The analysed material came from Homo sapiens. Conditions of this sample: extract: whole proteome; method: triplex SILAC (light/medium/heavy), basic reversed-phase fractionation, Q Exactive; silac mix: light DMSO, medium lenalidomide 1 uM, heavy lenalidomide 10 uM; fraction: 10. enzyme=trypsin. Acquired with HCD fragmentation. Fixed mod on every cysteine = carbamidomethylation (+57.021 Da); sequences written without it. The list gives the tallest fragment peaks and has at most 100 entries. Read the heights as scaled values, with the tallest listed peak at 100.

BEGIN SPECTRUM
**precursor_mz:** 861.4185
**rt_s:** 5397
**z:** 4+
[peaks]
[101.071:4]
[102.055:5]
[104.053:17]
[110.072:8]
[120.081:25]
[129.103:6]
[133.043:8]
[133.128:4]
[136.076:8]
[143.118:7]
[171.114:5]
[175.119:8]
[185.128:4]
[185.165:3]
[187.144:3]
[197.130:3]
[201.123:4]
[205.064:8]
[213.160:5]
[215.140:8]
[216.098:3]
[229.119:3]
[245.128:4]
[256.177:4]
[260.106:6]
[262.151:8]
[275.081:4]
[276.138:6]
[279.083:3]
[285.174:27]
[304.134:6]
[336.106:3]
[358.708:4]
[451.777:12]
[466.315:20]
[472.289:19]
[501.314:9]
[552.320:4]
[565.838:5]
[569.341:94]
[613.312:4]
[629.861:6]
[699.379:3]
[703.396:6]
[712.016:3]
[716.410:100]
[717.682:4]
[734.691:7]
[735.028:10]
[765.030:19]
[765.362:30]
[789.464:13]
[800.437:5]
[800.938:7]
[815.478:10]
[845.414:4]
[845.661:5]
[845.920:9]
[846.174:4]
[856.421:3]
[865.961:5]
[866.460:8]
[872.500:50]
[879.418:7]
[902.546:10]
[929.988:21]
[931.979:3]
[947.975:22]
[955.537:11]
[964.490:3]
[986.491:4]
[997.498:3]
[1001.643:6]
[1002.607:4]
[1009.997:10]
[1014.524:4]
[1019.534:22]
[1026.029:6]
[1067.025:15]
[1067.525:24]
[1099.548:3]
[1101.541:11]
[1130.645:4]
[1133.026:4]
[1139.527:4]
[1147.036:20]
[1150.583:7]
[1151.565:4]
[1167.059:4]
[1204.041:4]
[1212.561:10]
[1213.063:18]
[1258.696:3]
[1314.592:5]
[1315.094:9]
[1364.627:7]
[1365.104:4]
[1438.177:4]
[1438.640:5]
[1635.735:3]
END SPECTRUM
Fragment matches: y(1) +R = 175.12, y(2) +S = 262.15, y(4) +PI = 472.29, y(5) +P = 569.34, y(5)++ = 285.17, y(6) +F = 716.41, y(6)++ = 358.71, y(7) +V = 815.48, y(8) +G = 872.50, y(9) +M(ox) = 1019.53, y(10) +M = 1150.58, b(2) +RV = 256.18, b(4) +PL = 466.32, b(7) +PPE = 789.46, b(8) +L = 902.55, b(8)++ = 451.78, b(9)++ +V = 501.31, b(10)++ +E = 565.84, b(11)++ +Q = 629.86, b(12)++ +F = 703.40, b(14)++ +GH = 800.44, b(15)++ +M = 865.96, b(16)++ +Q = 929.99, b(17)++ +C = 1010.00, b(18)++ +N = 1067.03, b(19)++ +C = 1147.04, b(19)+++ = 765.03, b(20)++ +M = 1212.56, b(22)++ +M(ox)G = 1314.59, y(2)-NH3 = 245.13, y(5)-NH3 = 552.32, y(6)-NH3 = 699.38, y(9)-CH4SO = 955.54, b(20)-NH3++ = 1204.04, precursor-CH4SO++++ = 845.41, LV-CO internal = 185.17, VP internal = 197.13, IS internal = 201.12, M(ox)G internal = 205.06, LV internal = 213.16, VE internal = 229.12, MQ internal = 260.11, CN internal = 275.08, MM(ox) internal = 279.08, M(ox)GV internal = 304.13, MM(ox)G internal = 336.11, Imm-Q = 101.07, Imm-E = 102.06, Imm-M = 104.05, Imm-H = 110.07, Imm-F = 120.08, Imm-C(cam) = 133.04, b(19)+++ M+1 = 765.36, b(14)++ M+1 = 800.94, precursor-CH4SO++++ M+1 = 845.66, b(15)++ M+1 = 866.46, b(18)++ M+1 = 1067.53, b(20)++ M+1 = 1213.06, b(22)++ M+1 = 1315.09
First choice: RVPLPPELVEQFGHMQCNCMM(ox)GVFPPISR
Probability correct: 0.99
Cleavages seen: 22 of 28
Species: Homo sapiens
Measured neutral mass: 3441.645 Da
Residues whose order the peaks leave open: R1-V2, P3-L4, P5-E7, G13-H14, P26-I27